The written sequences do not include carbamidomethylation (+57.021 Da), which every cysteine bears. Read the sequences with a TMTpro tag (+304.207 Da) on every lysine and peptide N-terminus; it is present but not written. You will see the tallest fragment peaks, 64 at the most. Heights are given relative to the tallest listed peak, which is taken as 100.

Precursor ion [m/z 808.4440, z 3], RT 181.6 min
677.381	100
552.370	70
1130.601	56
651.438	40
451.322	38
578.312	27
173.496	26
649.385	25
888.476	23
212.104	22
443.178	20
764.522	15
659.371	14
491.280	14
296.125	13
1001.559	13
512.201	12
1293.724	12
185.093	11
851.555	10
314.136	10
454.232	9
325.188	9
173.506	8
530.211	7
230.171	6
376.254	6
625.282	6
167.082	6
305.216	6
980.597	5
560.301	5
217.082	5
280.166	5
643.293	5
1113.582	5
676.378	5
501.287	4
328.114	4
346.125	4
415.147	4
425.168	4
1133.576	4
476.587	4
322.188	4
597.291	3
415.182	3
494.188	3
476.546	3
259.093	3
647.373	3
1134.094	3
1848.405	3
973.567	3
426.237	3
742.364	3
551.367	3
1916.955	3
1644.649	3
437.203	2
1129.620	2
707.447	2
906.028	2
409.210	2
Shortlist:
1) ADSVPNLEPSEESLVTK - 99%
Molecular formula: C93[13C]14H177N21[15N]4O37 | Precursor mass error: +0.6 ppm | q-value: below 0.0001 | Organism: Mus musculus | Precursor neutral mass: 2422.310 Da
Assigned peaks: 167.082: internal-PS-H2O, 185.093: internal-PS, 212.104: internal-PN, 217.082: internal-SE, 259.093: internal-EE, 296.125: internal-EPS-H2O, 305.216: tag ion, 314.136: internal-EPS, 325.188: internal-PNL, 328.114: internal-SEE-H2O, 346.125: internal-SEE, 376.254: b1, 443.178: internal-EPSE, 451.322: y1, 454.232: internal-PNLE, 491.280: b2, 530.211: internal-PSEES, 552.370: y2, 560.301: b3-H2O, 578.312: b3, 643.293: internal-PSEESL, 647.373: y9++, 649.385: a4, 651.438: y3, 659.371: b4-H2O, 677.381: b4, 764.522: y4, 851.555: y5, 888.476: b6, 973.567: a7, 980.597: y6, 1001.559: b7, 1113.582: b8-NH3, 1130.601: b8, 1293.724: y9

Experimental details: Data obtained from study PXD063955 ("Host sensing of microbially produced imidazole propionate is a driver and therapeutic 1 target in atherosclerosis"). The sample comes from Mus musculus. Proteins were digested with trypsin. Acquisition: HCD on Orbitrap Fusion.